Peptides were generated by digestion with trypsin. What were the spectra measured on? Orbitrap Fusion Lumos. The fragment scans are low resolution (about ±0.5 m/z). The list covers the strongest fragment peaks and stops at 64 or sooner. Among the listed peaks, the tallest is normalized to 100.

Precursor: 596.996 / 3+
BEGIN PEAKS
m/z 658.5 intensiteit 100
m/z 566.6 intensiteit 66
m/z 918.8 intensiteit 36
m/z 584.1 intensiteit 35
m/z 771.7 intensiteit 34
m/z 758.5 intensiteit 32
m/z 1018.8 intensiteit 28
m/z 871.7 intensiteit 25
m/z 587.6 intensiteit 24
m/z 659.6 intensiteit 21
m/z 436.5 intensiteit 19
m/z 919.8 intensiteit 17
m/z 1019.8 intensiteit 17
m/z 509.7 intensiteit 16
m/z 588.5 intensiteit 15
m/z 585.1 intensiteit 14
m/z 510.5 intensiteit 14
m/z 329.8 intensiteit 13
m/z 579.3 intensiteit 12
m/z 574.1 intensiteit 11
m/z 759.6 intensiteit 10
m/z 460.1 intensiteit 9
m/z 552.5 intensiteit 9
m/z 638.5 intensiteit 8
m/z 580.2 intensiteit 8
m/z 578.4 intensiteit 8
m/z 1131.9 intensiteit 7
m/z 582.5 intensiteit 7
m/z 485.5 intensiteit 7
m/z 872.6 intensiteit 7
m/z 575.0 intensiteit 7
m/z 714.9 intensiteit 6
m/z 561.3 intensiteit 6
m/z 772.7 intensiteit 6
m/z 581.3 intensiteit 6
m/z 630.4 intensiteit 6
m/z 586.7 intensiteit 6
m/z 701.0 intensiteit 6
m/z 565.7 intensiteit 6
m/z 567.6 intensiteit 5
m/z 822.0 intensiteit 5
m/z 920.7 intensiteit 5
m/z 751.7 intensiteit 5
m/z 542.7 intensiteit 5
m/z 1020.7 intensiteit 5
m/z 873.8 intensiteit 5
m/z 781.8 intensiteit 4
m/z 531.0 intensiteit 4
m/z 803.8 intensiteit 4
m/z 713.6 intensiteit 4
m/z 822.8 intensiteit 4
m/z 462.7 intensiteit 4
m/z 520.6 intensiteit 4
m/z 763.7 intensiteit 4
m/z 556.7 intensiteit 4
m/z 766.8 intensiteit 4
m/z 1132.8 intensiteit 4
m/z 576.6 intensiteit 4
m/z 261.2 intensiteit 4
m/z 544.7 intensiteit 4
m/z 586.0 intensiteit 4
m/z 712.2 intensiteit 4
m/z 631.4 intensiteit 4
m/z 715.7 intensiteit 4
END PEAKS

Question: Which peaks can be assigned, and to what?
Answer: y6 (658.5); y6++ (329.8); y7 (771.7); y8 (918.8); y8++ (460.1); y15++ (766.8); b8 (758.5); b9 (871.7); b9++ (436.5); b10 (1018.8); b11 (1131.9); b11++ (566.6); y6 isotope (659.6); b8 isotope (759.6); y7 isotope (772.7); b9 isotope (872.6); y8 isotope (919.8); b10 isotope (1019.8); b11 isotope (1132.8)

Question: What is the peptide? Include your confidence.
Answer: WAMLGAAGIFIPEALTK (0.99)

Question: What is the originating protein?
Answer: Chlorophyll a-b binding protein, chloroplastic (Lhca2-1, D8SNY1), residues 111 to 127 (shared; other genes: 1).